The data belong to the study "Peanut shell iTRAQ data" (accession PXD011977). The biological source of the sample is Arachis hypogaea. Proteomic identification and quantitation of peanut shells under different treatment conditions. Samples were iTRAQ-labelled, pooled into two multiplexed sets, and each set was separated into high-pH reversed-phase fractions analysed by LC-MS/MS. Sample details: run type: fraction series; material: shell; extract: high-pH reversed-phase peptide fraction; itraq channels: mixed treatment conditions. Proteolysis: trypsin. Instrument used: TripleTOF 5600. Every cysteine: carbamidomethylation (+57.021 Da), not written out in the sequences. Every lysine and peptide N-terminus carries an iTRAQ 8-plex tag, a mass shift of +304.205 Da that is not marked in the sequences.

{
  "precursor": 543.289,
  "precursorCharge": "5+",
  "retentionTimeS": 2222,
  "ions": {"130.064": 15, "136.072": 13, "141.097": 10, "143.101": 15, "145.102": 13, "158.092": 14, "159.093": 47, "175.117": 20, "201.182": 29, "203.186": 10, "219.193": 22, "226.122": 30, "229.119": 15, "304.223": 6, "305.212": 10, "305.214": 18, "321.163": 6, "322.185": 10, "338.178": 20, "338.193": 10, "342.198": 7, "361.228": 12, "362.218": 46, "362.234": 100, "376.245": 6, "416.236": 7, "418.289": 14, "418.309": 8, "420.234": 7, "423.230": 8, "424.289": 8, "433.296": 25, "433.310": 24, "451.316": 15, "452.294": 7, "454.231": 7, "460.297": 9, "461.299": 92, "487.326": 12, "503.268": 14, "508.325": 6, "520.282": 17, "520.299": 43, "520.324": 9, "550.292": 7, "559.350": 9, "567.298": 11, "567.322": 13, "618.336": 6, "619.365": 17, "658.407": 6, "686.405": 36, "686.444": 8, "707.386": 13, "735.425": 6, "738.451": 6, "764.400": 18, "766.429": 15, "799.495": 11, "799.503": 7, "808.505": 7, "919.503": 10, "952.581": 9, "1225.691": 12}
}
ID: GVPQLLDASNGMWSKPTFR, probability 99%
Molecular formula: C108[13C]14H194N32[15N]2O33S | Monoisotopic mass: 2711.4679 Da | Explained intensity: 50% | Bond coverage: 13 of 18 | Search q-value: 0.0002 | Precursor neutral mass: 2711.409 Da
Ions assigned: 362.234: b1 | 461.299: b2 | 159.093: immonium W | 520.299: y6^2+ | 686.405: b4 | 433.310: a2 | 175.117: y1 | 764.400: y10^2+ | 520.282: y4 | 229.119: int LD | 158.092: y1-17 | 503.268: y4-17 | 707.386: y9^2+ | 1225.691: y7 | 799.495: b5 | 322.185: y2 | 305.212: cleaved tag | 952.581: y5 | 423.230: y3 | 342.198: int LLD | 658.407: a4